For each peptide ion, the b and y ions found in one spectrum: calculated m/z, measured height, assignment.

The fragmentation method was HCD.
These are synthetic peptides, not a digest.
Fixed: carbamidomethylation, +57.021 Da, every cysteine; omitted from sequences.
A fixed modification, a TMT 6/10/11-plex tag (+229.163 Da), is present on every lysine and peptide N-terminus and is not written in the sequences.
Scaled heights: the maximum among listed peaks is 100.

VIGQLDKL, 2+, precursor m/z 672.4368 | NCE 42
329.239	100	b1+
442.323	35	b2+
489.360	73	y2+
499.344	19	b3+
604.387	19	y3+
606.889	2	b7++
627.403	27	b4+
717.471	11	y4+
740.487	8	b5+
845.529	3	y5+
855.514	23	b6+
902.551	23	y6+
1015.635	17	y7+

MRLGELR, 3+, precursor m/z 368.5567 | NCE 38
175.119	81	y1+
259.160	32	b2++
288.203	100	y2+
315.702	2	b3++
344.212	16	b4++
361.211	25	b1+
372.230	6	y6++
408.734	41	b5++
417.246	8	y3+
474.267	54	y4+
587.351	14	y5+
816.460	1	b5+

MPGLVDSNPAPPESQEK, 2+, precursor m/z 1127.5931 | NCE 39
361.211	53	b1+
376.276	21	y1+
458.263	3	b2+
505.318	11	y2+
515.285	11	b3+
628.369	20	b4+
633.377	6	y3+
720.409	15	y4+
727.437	10	b5+
842.464	17	b6+
849.452	4	y5+
929.496	6	b7+
946.504	16	y6+
947.491	5	y16++
1043.539	100	b8+
1114.594	5	y8+
1140.592	5	b9+
1211.629	24	b10+
1325.690	2	y10+
1412.722	3	y11+
1527.749	1	y12+

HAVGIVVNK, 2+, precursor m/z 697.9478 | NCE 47
354.224	2	b5++
367.229	100	b1+
376.276	31	y1+
438.266	75	b2+
490.319	33	y2+
537.335	26	b3+
589.387	21	y3+
594.356	45	b4+
688.456	11	y4+
707.440	19	b5+
801.540	3	y5+
806.509	8	b6+
858.561	8	y6+
905.577	2	b7+
957.629	2	y7+
1019.620	2	b8+
1028.667	3	y8+

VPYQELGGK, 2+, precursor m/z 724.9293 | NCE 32
329.239	81	b1+
376.276	5	y1+
426.291	2	b2+
430.756	1	y6++
433.297	8	y2+
490.319	26	y3+
560.814	11	y8++
589.355	3	b3+
603.403	18	y4+
717.413	4	b4+
732.445	14	y5+
846.456	6	b5+
860.504	10	y6+
959.540	3	b6+
1016.561	1	b7+
1023.567	6	y7+
1073.583	1	b8+
1120.620	100	y8+